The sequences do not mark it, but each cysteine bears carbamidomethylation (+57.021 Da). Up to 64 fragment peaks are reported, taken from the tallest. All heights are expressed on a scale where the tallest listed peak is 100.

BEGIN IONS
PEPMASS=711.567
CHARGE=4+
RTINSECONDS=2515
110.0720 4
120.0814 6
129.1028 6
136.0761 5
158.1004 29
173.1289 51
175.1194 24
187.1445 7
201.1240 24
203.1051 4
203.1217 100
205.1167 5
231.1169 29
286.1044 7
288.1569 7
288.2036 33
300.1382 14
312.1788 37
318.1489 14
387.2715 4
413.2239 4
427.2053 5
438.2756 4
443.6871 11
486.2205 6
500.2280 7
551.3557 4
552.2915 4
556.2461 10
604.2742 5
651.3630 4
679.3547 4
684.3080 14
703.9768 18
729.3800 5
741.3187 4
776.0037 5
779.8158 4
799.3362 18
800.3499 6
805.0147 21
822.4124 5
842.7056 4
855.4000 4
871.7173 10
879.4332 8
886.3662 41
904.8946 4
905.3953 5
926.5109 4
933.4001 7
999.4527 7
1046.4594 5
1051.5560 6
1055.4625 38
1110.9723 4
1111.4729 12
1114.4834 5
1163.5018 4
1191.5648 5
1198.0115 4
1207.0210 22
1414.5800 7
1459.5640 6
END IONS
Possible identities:
1) MVSISSEPFGHLVDDDDISDQEDHR, probability 99%
PTMs: none
Chemical formula: C118H179N33O47S
Bonds covered: 18 of 24
Protein: EARP and GARP complex-interacting protein 1 (EIPR1, Q53HC9)
Residues: 302-326
Protein's organism: Homo sapiens
Precursor neutral mass: 2842.239 Da
Residues whose order the peaks leave open: M1-V2, S6-E7, P8-F9, H11-L12
Fragment assignments: 175.1194 (y1) | 312.1788 (y2) | 427.2053 (y3) | 556.2461 (y4) | 684.3080 (y5) | 799.3362 (y6) | 886.3662 (y7) | 443.6871 (y7^2) | 999.4527 (y8) | 500.2280 (y8^2) | 1114.4834 (y9) | 1459.5640 (y12) | 779.8158 (y13^2) | 904.8946 (y15^2) | 933.4001 (y16^2) | 1055.4625 (y18^2) | 703.9768 (y18^3) | 1163.5018 (y20^2) | 776.0037 (y20^3) | 1207.0210 (y21^2) | 805.0147 (y21^3) | 842.7056 (y22^3) | 871.7173 (y23^3) | 231.1169 (b2) | 318.1489 (b3) | 1046.4594 (y18-H2O^2) | 1110.9723 (y19-H2O^2) | 1111.4729 (y19-NH3^2) | 1198.0115 (y21-H2O^2) | 300.1382 (b3-H2O) | 413.2239 (b4-H2O) | 203.1217 (a2) | 173.1289 (int SI-CO) | 201.1240 (int SI) | 288.1569 (int SIS) | 552.2915 (int PFGHL) | 651.3630 (int PFGHLV) | 110.0720 (immonium H) | 120.0814 (immonium F) | 905.3953 (y15^2+i)

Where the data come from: Origin (species): Homo sapiens. Fragmentation: HCD.